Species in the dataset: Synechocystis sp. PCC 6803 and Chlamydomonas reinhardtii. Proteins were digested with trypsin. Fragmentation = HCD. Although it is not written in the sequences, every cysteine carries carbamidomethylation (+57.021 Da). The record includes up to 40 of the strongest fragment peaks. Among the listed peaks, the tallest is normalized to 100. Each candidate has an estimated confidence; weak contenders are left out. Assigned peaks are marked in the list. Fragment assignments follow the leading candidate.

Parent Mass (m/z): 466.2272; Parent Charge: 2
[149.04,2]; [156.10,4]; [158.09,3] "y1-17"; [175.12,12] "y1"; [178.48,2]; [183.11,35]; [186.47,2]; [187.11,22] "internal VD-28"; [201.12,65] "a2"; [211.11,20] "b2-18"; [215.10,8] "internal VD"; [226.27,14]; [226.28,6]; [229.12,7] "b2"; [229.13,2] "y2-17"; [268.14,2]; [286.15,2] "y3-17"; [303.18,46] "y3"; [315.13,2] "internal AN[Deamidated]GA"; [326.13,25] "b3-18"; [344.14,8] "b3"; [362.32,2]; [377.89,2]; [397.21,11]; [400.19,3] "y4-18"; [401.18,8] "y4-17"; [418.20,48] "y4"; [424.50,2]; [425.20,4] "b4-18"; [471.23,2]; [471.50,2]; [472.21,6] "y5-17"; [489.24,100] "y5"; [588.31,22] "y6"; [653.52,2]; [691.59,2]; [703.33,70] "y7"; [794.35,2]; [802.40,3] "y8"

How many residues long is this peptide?
The peptide is 9 residues long.

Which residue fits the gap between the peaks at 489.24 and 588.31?
For a gap of 99.07, the match is valine (V), with residue mass 99.07.

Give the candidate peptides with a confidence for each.
1. EVDVAN[Deamidated]GAR [0.99]

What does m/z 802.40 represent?
At m/z 802.40 the ion is y8, which denotes the last 8 residues (VDVANGAR), charge 1+.

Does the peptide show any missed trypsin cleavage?
No missed cleavages.

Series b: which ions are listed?
b2 and b3.